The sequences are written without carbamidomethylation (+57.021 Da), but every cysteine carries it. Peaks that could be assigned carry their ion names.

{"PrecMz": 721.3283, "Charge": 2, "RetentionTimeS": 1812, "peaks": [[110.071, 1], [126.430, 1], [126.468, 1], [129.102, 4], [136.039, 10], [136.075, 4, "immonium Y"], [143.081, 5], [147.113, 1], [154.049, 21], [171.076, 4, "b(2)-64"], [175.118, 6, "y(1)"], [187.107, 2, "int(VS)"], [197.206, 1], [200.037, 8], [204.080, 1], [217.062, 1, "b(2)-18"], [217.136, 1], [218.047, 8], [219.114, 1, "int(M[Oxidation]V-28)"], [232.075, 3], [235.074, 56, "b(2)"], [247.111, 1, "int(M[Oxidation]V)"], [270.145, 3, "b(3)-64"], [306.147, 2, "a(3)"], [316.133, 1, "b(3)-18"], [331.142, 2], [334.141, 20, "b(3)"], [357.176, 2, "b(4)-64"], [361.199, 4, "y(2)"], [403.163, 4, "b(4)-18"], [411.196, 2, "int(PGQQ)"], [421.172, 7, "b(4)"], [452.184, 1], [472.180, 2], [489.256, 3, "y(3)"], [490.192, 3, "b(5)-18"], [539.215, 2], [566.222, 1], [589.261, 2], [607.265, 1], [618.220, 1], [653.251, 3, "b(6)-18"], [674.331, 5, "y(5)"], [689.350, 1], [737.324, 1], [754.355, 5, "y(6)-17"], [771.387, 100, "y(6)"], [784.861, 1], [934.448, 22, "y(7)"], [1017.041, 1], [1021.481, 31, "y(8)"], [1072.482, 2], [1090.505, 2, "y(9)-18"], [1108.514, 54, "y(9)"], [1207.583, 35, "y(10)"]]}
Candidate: SM[Oxidation]VSSYPGQQWR (0.99)
Modifications: oxidation on M2 | Molecular formula: C62H92N18O20S | Precursor error: -2.5 ppm | Share of listed intensity explained: 82% | Backbone bonds with an ion: 9 of 11 | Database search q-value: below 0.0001 | From protein: Peptidase S8/S53 domain-containing protein (SMACR_00009, A0A8S8ZDY1) | Protein positions: 670-681 | Taxon: Sordaria macrospora | Measured neutral mass: 1440.642 Da | Residues whose order the peaks leave open: S1-M2, G8-Q9

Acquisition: Source species: Sordaria macrospora. Sample details: strain: R19027 (wild type); genotype: wild type; genome: PRJNA391581; material: mycelium; time: 7 days; medium: BMM liquid medium; method: trypsin digestion, pH 8. Digestion: trypsin.